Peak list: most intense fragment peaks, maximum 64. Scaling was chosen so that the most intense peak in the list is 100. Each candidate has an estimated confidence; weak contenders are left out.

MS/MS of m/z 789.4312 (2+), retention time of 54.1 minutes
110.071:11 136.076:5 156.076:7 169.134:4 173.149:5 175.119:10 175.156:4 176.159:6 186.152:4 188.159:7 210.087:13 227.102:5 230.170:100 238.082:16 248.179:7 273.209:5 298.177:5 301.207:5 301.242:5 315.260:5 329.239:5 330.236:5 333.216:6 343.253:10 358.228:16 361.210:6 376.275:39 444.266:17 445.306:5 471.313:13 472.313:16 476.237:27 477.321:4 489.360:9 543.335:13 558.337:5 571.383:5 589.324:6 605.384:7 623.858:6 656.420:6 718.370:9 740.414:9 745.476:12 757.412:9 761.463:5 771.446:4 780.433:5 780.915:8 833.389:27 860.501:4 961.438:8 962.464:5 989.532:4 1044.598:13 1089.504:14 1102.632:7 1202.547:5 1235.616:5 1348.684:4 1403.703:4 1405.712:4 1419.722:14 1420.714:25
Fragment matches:
230.170  tag ion
376.275  y1
833.389  b5
476.237  b2
1089.504  b7
745.476  y4
489.360  y2
718.370  b4
961.438  b6
780.915  precursor-NH3^2
1102.632  y7
333.216  a1
361.210  b1
589.324  b3
780.433  precursor-H2O^2
860.501  y5
989.532  y6
Rank 1: (tmt)-MDLEDQQIK(tmt), 99%
Modified residues: a TMT 6/10/11-plex tag on the N-terminus and a TMT 6/10/11-plex tag on K9
Elemental formula: C62[13C]8H118N14[15N]2O22S
Theoretical neutral mass: 1576.8536 Da
Precursor mass error: -3.7 ppm
Share of listed intensity explained: 44%
Protein match: Transcription elongation factor SPT5 (Supt5h, O55201)
Residues: 1061-1069
Protein's organism: Mus musculus
Neutral mass: 1576.848 Da

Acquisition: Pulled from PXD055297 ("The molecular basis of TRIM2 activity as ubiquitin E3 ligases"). The study's record names Homo sapiens and Mus musculus. Experimental condition: method: TMT isobaric labelling, high pH reversed-phase fractionation, nanoLC-MS/MS DDA; fraction: fraction 10. Cleavage enzyme: trypsin. Dissociation method: HCD.